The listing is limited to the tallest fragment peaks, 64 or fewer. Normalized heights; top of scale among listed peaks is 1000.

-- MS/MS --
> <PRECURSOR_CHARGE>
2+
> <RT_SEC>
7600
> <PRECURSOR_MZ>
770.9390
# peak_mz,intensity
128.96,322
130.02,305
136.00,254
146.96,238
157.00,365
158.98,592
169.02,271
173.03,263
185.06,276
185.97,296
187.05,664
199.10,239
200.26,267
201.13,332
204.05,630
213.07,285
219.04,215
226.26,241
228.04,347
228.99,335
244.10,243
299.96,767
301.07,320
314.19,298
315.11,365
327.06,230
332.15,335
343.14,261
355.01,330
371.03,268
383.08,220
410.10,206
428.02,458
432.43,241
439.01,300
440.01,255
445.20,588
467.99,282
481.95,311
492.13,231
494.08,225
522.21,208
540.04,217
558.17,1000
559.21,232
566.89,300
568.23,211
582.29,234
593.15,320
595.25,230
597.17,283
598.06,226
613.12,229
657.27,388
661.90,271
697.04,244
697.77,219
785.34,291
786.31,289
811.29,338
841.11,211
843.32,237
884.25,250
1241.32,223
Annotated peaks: 558.17 y5, 299.96 b3, 187.05 b2, 204.05 y2, 158.98 a2, 445.20 y4, 657.27 y6, 332.15 y3, 128.96 y1-H2O, 314.19 y3-H2O, 185.97 y2-H2O, 597.17 b6-NH3, 467.99 b5-NH3, 169.02 b2-H2O, 371.03 b4, 343.14 a4, 884.25 b8, 146.96 y1, 559.21 y5 isotope
Possible identities:
1. GELANEVK(carb)VLLQGK 90%
Theoretical neutral mass: 1539.8621 Da
Explained intensity: 40%
Source protein: Myosin-9 (MYH9, P35579)
Location: 1227-1240
Neutral mass: 1539.863 Da
Order taken from the database: G1-E2, N5-K8

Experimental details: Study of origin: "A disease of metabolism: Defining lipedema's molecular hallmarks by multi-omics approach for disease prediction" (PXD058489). The material is from Homo sapiens. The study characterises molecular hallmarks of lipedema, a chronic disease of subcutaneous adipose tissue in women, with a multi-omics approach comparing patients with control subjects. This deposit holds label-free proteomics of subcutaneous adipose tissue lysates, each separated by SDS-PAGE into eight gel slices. Conditions of this sample: run type: fraction series; material: subcutaneous adipose tissue; fraction: gel slice 1. Digest: trypsin. Instrument = Orbitrap Fusion Lumos. Expect fragment mass errors of up to 0.5 m/z.